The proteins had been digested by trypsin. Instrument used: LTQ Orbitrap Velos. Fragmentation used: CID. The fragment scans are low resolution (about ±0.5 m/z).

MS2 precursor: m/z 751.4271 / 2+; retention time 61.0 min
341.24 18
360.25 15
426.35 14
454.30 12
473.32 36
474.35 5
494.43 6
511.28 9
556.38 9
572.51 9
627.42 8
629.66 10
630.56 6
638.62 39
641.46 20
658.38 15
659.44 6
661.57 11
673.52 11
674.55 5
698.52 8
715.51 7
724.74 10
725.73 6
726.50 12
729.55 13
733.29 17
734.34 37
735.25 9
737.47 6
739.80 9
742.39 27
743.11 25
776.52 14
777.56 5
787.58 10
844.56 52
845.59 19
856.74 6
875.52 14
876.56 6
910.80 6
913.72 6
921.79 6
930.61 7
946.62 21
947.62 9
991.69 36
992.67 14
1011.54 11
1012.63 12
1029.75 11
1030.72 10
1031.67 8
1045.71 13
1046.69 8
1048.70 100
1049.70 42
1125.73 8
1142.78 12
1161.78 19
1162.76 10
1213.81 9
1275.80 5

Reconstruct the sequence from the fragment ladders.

Given a precursor m/z of 751.4271 and a charge of 2+, the neutral mass equals 1500.840 Da.

The y ladder begins at 19.018 (water plus a proton) and is read from the C-terminus:
y ion 360.25: +341.23 = a gap of unknown composition
y ion 473.32: +113.07 = L/I
y ion 572.51: +99.19 = V
y ion 673.52: +101.01 = T
y ion 787.58: +114.06 = N
y ion 844.56: +56.98 = G
y ion 991.69: +147.13 = F
y ion 1048.70: +57.01 = G
y ion 1161.78: +113.08 = L/I
y ion 1275.80: +114.02 = N
What remains between the final y ion and the whole peptide (MH+)? 226.05 = a gap that fits E + P, or L/I + L/I (order open)

Here is the b series, read from the N-terminus and starting from a proton (1.007):
b ion 341.24: +340.23 = a gap of unknown composition
b ion 454.30: +113.06 = L/I
b ion 511.28: +56.98 = G
b ion 658.38: +147.10 = F
b ion 715.51: +57.13 = G
b ion 930.61: +215.10 = a gap that fits K/Q + S, or N + T (order open)
b ion 1029.75: +99.14 = V
b ion 1142.78: +113.03 = L/I
b ion 1213.81: +71.03 = A
End of the b ladder to MH+ - H2O: 270.03 = a gap that fits N + R (order open)

Together the steps give [226.05]NLGFGNTVLA[270.03], with each open stretch written as its mass. L = Leu or Ile.

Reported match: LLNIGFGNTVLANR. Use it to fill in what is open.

226.05 Da is LL, whose residues add up to 226.168.
270.03 Da is NR, whose residues add up to 270.144.
Total: 1500.841 Da calculated, 1500.840 Da from the precursor.

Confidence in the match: 99%
Annotation: y3 = 360.25 | y4 = 473.32 | y5 = 572.51 | y6 = 673.52 | y7 = 787.58 | y8 = 844.56 | y9 = 991.69 | y10 = 1048.70 | y11 = 1161.78 | y12 = 1275.80 | y12++ = 638.62 | b3 = 341.24 | b4 = 454.30 | b5 = 511.28 | b6 = 658.38 | b7 = 715.51 | b9 = 930.61 | b10 = 1029.75 | b11 = 1142.78 | b12 = 1213.81 | b5-NH3 = 494.43 | b6-NH3 = 641.46 | b7-NH3 = 698.52 | b9-NH3 = 913.72 | b10-H2O = 1011.54 | b10-NH3 = 1012.63 | b11-NH3 = 1125.73 | a4 = 426.35 | prec-H2O++ = 742.39 | y4 isotope = 474.35 | b6 isotope = 659.44 | y6 isotope = 674.55 | y8 isotope = 845.59 | y9 isotope = 992.67 | y10 isotope = 1049.70 | y11 isotope = 1162.76